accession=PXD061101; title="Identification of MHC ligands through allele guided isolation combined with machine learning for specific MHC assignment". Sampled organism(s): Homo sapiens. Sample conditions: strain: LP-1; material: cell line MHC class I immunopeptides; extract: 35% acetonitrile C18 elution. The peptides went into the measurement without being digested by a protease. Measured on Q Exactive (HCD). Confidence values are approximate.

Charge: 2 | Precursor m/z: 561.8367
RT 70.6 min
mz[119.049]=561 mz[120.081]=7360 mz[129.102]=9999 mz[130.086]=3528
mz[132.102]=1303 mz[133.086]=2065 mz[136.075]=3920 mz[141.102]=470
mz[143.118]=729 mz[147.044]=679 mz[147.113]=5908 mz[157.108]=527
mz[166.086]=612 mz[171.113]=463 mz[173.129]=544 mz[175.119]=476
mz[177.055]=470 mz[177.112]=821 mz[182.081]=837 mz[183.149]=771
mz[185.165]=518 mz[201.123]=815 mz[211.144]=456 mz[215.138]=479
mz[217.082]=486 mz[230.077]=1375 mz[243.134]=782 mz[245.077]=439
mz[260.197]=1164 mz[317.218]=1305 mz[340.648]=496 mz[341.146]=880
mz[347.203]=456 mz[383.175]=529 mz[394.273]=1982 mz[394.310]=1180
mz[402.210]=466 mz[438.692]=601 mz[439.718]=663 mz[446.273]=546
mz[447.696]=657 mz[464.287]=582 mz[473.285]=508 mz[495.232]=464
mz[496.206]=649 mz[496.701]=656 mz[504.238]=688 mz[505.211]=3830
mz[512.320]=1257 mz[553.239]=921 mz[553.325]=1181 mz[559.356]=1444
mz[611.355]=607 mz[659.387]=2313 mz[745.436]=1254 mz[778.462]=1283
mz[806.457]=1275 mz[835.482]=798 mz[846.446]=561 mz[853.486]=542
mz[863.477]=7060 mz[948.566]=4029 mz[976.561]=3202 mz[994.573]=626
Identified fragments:
147.113	y1
260.197	y2
317.218	y3
464.287	y4
611.355	y5
853.486	y7
512.320	b4
659.387	b5
806.457	b6
863.477	b7
976.561	b8
129.102	y1-H2O
130.086	y1-NH3
446.273	y4-H2O
846.446	b7-NH3
778.462	a6
835.482	a7
948.566	a8
553.325	prec-NH3^2+
143.118	int GL-CO
171.113	int GL
215.138	int LE-CO
243.134	int LE
120.081	immonium F
Possible peptides: {"RILEFFGLK": 0.99}
Elemental formula: C55H87N13O12; Bonds covered: 6 of 8; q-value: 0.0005; Source protein: Protein disulfide-isomerase (P4HB, P07237); Species: Homo sapiens; Order not shown by the fragments: R1-I2, L3-E4